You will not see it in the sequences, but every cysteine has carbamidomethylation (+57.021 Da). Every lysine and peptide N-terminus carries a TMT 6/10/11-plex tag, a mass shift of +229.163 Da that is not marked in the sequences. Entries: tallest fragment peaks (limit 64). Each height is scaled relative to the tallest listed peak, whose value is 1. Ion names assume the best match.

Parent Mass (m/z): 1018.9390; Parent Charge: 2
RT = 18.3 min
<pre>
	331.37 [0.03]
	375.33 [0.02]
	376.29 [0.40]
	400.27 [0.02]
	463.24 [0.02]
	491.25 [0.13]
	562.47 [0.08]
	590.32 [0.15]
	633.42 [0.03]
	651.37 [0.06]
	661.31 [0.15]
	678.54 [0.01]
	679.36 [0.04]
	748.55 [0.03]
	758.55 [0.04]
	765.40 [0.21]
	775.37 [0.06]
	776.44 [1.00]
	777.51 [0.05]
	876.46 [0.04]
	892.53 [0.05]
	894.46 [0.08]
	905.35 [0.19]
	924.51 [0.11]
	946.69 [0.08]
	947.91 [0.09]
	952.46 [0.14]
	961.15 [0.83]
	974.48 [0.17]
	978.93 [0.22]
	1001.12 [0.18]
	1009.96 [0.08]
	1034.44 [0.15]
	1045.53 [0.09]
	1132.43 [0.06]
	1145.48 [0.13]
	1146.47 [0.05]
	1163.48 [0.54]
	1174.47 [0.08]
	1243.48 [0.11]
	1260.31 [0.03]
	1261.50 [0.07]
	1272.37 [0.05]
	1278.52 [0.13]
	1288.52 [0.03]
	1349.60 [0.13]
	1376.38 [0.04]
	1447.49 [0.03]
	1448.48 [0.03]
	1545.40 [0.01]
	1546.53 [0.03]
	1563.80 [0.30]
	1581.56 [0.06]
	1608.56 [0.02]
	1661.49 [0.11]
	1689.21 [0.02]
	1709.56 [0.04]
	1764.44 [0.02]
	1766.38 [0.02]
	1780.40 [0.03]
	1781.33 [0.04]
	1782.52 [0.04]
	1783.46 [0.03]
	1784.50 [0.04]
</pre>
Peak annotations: 376.29 [y1], 651.37 [y3], 765.40 [y4], 894.46 [y5], 1132.43 [y7], 1261.50 [y8], 1376.38 [y9], 1447.49 [y10], 331.37 [b1], 590.32 [b3], 661.31 [b4], 776.44 [b5], 905.35 [b6], 1272.37 [b9], 1661.49 [b12], 876.46 [y5-H2O], 1034.44 [y7-H3PO4], 1163.48 [y8-H3PO4], 1243.48 [y8-H2O], 1278.52 [y9-H3PO4], 1349.60 [y10-H3PO4], 1608.56 [y12-H3PO4], 974.48 [b7-H3PO4], 1045.53 [b8-H3PO4], 1174.47 [b9-H3PO4], 1288.52 [b10-H3PO4], 1563.80 [b12-H3PO4], 463.24 [a2], 491.25 [b2 or y2], 1009.96 [precursor-H2O++], 777.51 [b5 isotope]
Suggested sequence: TCVADES[Phospho]AENCDK - 0.99
Modified residues: phosphorylation on S7
Elemental formula: C72[13C]8H132N19[15N]2O34PS2
Precursor error: +0.0 ppm
Intensity explained: 64%
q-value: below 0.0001
Species: Homo sapiens
Observed mass: 2035.863 Da
Residues whose order the peaks leave open: C2-V3, S7-A8, C11-D12

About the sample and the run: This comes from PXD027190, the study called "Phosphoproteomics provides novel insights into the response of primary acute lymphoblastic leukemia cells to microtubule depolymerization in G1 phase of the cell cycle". The sample is from Homo sapiens. Proteins were cut into peptides with trypsin. Spectra from Orbitrap Fusion Lumos. Low-resolution MS/MS; allow 0.5 m/z on fragment masses.